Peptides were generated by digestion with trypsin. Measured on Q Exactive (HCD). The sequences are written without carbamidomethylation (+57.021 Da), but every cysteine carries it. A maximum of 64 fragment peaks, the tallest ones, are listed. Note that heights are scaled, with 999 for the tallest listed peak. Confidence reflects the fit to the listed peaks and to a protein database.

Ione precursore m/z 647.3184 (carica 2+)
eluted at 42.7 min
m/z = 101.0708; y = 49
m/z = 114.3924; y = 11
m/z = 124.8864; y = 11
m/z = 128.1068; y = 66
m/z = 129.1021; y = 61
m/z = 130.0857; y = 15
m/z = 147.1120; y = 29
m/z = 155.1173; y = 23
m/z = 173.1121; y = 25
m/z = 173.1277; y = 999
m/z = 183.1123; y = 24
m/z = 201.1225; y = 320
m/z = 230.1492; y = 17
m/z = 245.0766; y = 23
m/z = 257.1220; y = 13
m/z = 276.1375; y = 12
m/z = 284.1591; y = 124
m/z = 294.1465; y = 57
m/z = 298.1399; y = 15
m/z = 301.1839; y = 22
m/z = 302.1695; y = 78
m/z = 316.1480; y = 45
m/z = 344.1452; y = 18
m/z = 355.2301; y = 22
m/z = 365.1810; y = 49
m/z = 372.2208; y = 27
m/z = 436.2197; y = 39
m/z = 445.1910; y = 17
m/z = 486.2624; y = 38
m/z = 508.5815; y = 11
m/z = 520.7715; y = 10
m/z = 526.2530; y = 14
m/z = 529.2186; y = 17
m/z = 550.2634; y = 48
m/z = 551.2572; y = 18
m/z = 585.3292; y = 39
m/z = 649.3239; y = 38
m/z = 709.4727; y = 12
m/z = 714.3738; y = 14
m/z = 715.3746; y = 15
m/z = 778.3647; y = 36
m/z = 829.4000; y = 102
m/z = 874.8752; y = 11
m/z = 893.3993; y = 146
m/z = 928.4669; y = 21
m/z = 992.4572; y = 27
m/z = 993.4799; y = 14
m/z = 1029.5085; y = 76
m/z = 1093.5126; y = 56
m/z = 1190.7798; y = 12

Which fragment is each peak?
y(1)-H2O+ 129.1021
y(1)-NH3+ 130.0857
y(1)+ 147.1120
a(2)+ 173.1277
b(2)-H2O+ 183.1123
b(2)+ 201.1225
y(2)-CH4SO+ 230.1492
DE internal 245.0766
NAA internal 257.1220
y(2)-H2O+ 276.1375
b(3)-H2O+ 284.1591
y(2)+ 294.1465
TVD-H2O internal 298.1399
y(3)-CH4SO+ 301.1839
b(3)+ 302.1695
TVD internal 316.1480
VDE internal 344.1452
y(3)+ 365.1810
y(4)-CH4SO+ 372.2208
y(4)+ 436.2197
TVDE internal 445.1910
y(5)-CH4SO+ 486.2624
y(5)+ 550.2634
y(6)-CH4SO+ 585.3292
y(6)+ 649.3239
y(7)-CH4SO+ 714.3738
y(7)+ 778.3647
y(8)-CH4SO+ 829.4000
y(8)+ 893.3993
y(9)-CH4SO+ 928.4669
y(9)+ 992.4572
y(10)-CH4SO+ 1029.5085
y(10)+ 1093.5126

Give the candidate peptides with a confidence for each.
{"TVTVDEVNAAM[Oxidation]K": "99%"}

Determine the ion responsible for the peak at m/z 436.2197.
m/z 436.2197, ion y(4)+, the last 4 residues (AAMK), charge 1+.

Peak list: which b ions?
b2 and b3.